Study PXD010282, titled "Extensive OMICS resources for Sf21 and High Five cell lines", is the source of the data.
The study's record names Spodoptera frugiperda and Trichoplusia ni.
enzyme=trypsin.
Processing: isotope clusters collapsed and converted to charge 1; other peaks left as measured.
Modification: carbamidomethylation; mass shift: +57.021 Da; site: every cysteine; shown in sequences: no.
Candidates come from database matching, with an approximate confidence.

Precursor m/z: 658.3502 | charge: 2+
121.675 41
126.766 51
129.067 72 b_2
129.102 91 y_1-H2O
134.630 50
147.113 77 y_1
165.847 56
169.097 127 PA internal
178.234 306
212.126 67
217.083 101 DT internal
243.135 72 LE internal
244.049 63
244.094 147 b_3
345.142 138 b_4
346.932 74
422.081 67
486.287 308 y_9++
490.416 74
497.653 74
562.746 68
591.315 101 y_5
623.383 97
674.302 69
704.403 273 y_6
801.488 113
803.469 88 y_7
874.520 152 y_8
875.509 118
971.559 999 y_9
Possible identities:
  AGDTPAVLELMAK | 0.99
Modifications: none
Mass error: +0.4 ppm
Protein: Receptor-interacting serine/threonine-protein kinase 4 (LOC113501027, A0A7E5WAV6)
Location: 57-69
Organism: Trichoplusia ni
Precursor neutral mass: 1314.686 Da
Residues whose order the peaks leave open: A1-G2, E9-A12